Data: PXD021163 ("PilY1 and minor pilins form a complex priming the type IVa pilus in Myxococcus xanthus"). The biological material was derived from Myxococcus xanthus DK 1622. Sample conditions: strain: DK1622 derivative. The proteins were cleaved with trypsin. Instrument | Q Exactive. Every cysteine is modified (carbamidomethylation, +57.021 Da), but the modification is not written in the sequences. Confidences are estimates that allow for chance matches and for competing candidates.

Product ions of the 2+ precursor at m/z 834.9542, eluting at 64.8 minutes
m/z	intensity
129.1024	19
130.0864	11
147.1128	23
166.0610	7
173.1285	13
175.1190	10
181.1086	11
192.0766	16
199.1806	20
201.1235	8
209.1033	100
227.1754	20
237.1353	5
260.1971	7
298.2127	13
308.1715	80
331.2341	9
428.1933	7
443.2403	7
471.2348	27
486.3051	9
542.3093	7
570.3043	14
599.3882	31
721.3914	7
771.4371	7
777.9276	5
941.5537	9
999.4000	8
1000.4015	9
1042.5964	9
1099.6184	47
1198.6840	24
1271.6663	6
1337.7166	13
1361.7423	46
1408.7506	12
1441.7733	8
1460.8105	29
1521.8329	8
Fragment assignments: y(1) +R at 175.1190; y(4) +PTI at 486.3051; y(5) +L at 599.3882; y(7) +GD at 771.4371; y(10) +TGL at 1042.5964; y(11) +G at 1099.6184; y(12) +V at 1198.6840; y(13) +Y at 1361.7423; y(14) +V at 1460.8105; b(2) +AH at 209.1033; b(3) +V at 308.1715; b(4) +Y at 471.2348; b(5) +V at 570.3043; a(2) at 181.1086; a(4) at 443.2403; a(5) at 542.3093; internal-HV at 237.1353
Possible peptides:
- AHVYVGTGLGDLPTIR, 99%
Mods: none
Precursor mass error: -3.4 ppm
Backbone bonds with an ion: 9 of 15
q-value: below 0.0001
Organism: Myxococcus xanthus